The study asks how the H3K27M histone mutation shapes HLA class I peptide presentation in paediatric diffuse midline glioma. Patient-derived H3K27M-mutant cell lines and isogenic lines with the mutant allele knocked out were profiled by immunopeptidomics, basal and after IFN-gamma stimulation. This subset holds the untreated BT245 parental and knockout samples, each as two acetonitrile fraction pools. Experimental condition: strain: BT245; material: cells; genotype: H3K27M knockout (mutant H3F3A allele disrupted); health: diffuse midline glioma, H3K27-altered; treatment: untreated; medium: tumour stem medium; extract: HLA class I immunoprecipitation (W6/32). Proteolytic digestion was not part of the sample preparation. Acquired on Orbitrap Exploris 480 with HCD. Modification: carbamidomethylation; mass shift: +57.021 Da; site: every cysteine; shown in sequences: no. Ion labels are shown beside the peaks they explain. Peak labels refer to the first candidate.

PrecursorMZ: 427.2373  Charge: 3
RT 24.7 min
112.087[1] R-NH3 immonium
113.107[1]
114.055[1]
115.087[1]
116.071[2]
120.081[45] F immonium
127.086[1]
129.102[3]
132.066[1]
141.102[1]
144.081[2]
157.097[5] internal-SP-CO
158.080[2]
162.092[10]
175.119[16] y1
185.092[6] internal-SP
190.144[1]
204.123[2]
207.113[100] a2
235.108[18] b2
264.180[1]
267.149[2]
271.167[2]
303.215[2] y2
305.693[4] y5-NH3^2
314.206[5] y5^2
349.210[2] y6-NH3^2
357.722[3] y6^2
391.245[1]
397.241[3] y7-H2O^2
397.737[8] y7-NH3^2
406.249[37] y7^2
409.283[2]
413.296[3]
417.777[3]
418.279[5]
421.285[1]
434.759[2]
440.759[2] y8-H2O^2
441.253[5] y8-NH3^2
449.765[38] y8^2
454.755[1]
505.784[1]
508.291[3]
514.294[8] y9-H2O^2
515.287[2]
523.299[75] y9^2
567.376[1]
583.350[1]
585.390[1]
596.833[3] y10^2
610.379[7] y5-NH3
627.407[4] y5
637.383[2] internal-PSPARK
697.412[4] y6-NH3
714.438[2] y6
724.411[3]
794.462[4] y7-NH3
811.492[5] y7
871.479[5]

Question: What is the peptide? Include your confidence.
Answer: SFFSPSPARKR, probability 99%

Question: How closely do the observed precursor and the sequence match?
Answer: The expected m/z is 427.2350, making the error +5.3 ppm.

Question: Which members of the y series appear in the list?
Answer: y1, y2, y5, y6, y7, y8, y9 and y10.

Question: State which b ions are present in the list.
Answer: b2.

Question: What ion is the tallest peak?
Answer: Peak m/z 207.113 -> a2: the first 2 residues (SF), charge 1+, minus CO.